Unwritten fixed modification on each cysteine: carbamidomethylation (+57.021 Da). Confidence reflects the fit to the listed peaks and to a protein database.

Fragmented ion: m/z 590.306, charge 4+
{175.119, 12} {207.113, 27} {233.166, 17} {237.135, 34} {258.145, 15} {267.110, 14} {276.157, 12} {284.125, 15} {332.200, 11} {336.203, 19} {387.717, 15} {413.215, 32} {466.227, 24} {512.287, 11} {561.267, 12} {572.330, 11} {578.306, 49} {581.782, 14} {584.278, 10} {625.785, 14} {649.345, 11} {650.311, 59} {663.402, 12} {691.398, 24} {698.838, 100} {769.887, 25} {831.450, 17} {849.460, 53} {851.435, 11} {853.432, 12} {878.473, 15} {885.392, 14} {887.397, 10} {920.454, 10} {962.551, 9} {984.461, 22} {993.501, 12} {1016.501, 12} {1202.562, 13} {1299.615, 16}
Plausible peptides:
#1 VHVQGGITGLPPGEYGFHVHEK | confident
PTMs: none
Formula: C108H160N30O30
Intensity explained: 72%
Bond coverage: 14 of 21
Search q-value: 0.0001
Order not fixed by the main ion series: V1-H2, Q4-G6, T8-G9, G13-E14, G16-F17, E21-K22
Peak assignments: 698.838 is y12^2, 650.311 is y11^2, 849.460 is b9, 578.306 is b6, 237.135 is b2, 413.215 is y3, 207.113 is y3^2, 466.227 is y12^3, 691.398 is b7, 336.203 is b3, 831.450 is b9-18, 1299.615 is y11, 284.125 is PGE internal, 258.145 is y2-18, 387.717 is b8-18^2, 267.110 is HE internal, 1202.562 is y10, 276.157 is y2, 853.432 is y7, 1016.501 is y8, 512.287 is y4, 649.345 is y5, 962.551 is b10

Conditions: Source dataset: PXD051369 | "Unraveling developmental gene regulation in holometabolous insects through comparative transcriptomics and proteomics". The biological source of the sample is Bombyx mori. Sample details: material: whole animal; time: egg, freshly laid (white); stage: egg. The sample was digested using trypsin. MS2 spectra: HCD, acquired on Orbitrap Exploris 480.